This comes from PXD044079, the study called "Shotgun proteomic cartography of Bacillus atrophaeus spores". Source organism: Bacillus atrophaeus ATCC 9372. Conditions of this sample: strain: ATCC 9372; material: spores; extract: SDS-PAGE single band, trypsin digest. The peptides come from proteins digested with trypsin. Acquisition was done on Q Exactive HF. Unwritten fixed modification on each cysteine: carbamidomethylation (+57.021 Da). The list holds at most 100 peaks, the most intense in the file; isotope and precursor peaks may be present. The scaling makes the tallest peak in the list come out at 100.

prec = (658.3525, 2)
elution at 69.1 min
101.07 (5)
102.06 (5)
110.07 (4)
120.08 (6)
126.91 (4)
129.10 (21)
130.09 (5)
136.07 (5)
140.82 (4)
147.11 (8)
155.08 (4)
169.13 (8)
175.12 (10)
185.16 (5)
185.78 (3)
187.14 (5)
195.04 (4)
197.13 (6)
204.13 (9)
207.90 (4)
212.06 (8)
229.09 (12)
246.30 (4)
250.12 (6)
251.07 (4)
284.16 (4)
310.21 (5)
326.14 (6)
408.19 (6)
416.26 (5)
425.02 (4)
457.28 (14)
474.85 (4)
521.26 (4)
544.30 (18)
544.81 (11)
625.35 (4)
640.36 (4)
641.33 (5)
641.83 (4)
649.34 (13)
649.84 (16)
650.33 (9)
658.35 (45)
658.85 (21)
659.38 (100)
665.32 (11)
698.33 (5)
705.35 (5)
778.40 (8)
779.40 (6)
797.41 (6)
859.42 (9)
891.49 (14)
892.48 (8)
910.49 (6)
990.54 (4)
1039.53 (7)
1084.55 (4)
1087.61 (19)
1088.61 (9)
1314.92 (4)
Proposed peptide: NNPVLIGEPGVGK with a sodium ion in place of a proton (+21.982 Da); the site is not settled (prob. 90%)
Neutral mass: 1314.690 Da
Fragment ions: 147.11 [y1+]; 204.13 [y2+]; 457.28 [y5+]; 665.32 [y7+]; 778.40 [y8+]; 891.49 [y9+]; 990.54 [y10+]; 1087.61 [y11+]; 544.30 [y11++]; 229.09 [b2+]; 326.14 [b3+]; 859.42 [b8+]; 129.10 [y1-H2O+]; 130.09 [y1-NH3+]; 212.06 [b2-NH3+]; 408.19 [b4-NH3+]; 521.26 [b5-NH3+]; 649.34 [precursor-H2O++]; 649.84 [precursor-NH3++]; 658.35 [precursor++]; 155.08 [internal PG]; 169.13 [internal PV-CO]; 197.13 [internal PV]; 310.21 [internal PVL]; 544.81 [y11++ iso1]; 650.33 [precursor-NH3++ iso1]; 658.85 [precursor++ iso1]; 779.40 [y8+ iso1]; 892.48 [y9+ iso1]; 1088.61 [y11+ iso1]